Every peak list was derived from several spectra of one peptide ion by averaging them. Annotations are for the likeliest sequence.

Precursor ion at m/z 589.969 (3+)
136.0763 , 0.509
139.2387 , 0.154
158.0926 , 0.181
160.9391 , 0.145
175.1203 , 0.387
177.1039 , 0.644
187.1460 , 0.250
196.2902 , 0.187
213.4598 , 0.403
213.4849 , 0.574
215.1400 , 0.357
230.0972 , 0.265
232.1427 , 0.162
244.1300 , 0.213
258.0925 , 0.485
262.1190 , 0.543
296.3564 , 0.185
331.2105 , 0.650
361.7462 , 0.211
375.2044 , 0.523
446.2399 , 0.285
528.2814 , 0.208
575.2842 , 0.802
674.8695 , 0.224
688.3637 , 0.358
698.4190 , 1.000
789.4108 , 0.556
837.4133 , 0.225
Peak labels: y1 = 175.1203, y2 = 232.1427, y3 = 331.2105, y4 = 446.2399, y5 = 575.2842, y6 = 688.3637, y7 = 789.4108, b2 = 262.1190, b3 = 375.2044, b7 = 837.4133, y1-NH3 = 158.0926, a1 = 177.1039, int TL-CO = 187.1460, int TL = 215.1400, int AAT = 244.1300, imm Y = 136.0763
Ranking:
  (cam)-FGLLGYEAATLEDVGR (confidence 0.99)
Modified residues: carbamidomethylation on the N-terminus; Formula: C79H122N20O26; Calculated mass: 1766.8839 Da; Share of listed intensity explained: 62%; Cleavages seen: 10 of 15; From protein: RNA polymerase sigma factor RpoS (rpoS, P13445); Protein positions: 278-293

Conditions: The sample was obtained from Escherichia coli. Ions fragmented via HCD.